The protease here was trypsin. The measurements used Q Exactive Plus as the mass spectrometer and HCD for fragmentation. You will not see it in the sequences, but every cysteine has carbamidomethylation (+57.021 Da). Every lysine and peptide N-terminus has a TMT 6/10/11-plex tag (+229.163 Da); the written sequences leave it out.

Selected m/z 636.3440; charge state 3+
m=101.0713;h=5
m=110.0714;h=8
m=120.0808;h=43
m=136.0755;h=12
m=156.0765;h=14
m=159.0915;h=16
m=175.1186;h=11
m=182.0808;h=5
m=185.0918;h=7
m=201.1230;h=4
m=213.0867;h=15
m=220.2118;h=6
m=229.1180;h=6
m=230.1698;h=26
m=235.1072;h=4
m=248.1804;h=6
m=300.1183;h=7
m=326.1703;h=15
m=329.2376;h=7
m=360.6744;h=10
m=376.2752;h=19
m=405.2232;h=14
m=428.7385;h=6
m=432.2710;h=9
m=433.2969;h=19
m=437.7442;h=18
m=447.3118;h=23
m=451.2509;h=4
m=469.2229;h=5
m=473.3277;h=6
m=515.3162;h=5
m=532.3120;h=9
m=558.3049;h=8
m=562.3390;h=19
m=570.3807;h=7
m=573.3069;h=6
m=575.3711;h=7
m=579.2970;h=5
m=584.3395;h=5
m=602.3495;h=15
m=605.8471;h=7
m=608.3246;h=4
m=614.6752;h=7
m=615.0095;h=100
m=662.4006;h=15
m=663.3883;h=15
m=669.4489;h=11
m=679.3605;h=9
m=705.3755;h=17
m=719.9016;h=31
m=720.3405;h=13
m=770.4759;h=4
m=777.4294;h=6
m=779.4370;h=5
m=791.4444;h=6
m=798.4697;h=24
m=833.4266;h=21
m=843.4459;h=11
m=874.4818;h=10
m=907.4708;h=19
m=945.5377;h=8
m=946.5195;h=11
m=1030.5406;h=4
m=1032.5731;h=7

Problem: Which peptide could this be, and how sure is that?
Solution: KFEAEFLDFM(ox)R (99%)

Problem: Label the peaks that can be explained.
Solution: imm F 120.0808, y1 175.1186, intact tag 230.1698, y3-CH4SO 405.2232, b3++ 432.2710, y3 469.2229, b5++ 532.3120, b6++ 605.8471, precursor-CH4SO+++ 615.0095, b8++ 719.9016